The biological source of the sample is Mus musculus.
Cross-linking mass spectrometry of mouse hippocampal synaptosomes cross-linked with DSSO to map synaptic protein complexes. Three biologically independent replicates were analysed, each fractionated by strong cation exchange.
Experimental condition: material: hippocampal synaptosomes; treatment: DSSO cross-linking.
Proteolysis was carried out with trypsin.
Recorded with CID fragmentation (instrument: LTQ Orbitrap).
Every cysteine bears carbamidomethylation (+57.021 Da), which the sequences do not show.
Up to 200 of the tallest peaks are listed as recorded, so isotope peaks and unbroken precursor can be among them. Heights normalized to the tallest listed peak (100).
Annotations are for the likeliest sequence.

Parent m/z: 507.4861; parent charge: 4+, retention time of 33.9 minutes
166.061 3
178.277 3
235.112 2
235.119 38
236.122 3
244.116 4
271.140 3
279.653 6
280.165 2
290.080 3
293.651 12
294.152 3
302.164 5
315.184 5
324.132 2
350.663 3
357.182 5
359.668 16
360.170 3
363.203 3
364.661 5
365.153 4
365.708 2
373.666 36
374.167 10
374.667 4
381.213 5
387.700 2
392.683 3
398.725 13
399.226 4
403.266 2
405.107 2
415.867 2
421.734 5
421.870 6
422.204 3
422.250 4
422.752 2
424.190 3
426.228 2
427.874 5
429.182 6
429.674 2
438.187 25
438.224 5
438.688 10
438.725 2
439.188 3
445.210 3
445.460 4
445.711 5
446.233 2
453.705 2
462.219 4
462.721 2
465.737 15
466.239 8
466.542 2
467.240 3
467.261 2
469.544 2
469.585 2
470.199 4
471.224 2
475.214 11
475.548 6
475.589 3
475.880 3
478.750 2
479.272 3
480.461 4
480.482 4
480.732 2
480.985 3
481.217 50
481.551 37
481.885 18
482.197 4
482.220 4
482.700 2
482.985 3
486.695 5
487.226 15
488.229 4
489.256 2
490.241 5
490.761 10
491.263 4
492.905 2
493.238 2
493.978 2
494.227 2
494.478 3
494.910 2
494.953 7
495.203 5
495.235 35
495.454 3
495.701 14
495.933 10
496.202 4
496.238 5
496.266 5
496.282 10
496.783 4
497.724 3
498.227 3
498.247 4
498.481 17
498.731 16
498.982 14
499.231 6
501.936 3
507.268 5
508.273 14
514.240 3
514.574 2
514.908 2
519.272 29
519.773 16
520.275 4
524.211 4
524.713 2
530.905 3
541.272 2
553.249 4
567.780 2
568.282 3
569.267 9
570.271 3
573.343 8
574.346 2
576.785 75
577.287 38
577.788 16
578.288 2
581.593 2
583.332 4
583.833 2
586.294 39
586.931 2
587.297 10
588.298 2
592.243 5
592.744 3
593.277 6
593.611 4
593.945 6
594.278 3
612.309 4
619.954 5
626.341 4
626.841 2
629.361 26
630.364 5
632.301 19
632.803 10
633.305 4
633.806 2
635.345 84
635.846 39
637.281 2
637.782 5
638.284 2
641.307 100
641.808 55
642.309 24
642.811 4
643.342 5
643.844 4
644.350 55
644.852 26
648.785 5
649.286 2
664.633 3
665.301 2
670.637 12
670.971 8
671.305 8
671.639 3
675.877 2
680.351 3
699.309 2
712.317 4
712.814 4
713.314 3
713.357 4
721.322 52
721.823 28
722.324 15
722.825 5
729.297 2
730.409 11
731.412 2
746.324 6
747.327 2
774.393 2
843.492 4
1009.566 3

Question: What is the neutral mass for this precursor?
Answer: 2025.915 Da, obtained as 4 × (m/z − 1.00728).

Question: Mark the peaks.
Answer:
mz,ion
541.272,y4+
271.140,y4++
612.309,y5+ +A
713.357,y6+ +T
357.182,y6++
490.761,y9++ +PGL
519.272,y10++ +G
576.785,y11++ +D
641.307,y12++ +E
427.874,y12+++
721.322,y13++ +C
481.217,y13+++
514.240,y14+++ +V
581.593,y16+++ +SD
487.226,b4+
244.116,b4++
586.294,b5+ +V
293.651,b5++
746.324,b6+ +C
373.666,b6++
438.187,b7++ +E
495.701,b8++ +D
524.211,b9++ +G
567.780,y11-H2O++
632.301,y12-H2O++
712.317,y13-H2O++
470.199,b4-NH3+
235.112,b4-H2O++
568.282,b5-H2O+
569.267,b5-NH3+
729.297,b6-NH3+
364.661,b6-H2O++
365.153,b6-NH3++
429.182,b7-H2O++
429.674,b7-NH3++
486.695,b8-H2O++
592.243,b11-H2O++
648.785,b12-H2O++
699.309,b13-H2O++
290.080,CE internal
405.107,CED internal
294.152,b5++ M+1
374.167,b6++ M+1
374.667,b6++ M+2
438.688,b7++ M+1
439.188,b7++ M+2
481.551,y13+++ M+1
481.885,y13+++ M+2
482.220,y13+++ M+3
488.229,b4+ M+1
491.263,y9++ M+1
496.202,b8++ M+1
514.574,y14+++ M+1
514.908,y14+++ M+2
519.773,y10++ M+1
520.275,y10++ M+2
524.713,b9++ M+1
570.271,b5-NH3+ M+1
577.287,y11++ M+1
577.788,y11++ M+2
578.288,y11++ M+3
587.297,b5+ M+1
588.298,b5+ M+2
592.744,b11-H2O++ M+1
632.803,y12-H2O++ M+1
633.305,y12-H2O++ M+2
633.806,y12-H2O++ M+3
641.808,y12++ M+1
642.309,y12++ M+2
642.811,y12++ M+3
649.286,b12-H2O++ M+1
712.814,y13-H2O++ M+1
713.314,y13-H2O++ M+2
721.823,y13++ M+1
722.324,y13++ M+2
722.825,y13++ M+3
747.327,b6+ M+1

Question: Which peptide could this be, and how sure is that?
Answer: QRSDVCEDGPGLTAEQHK, probability 99%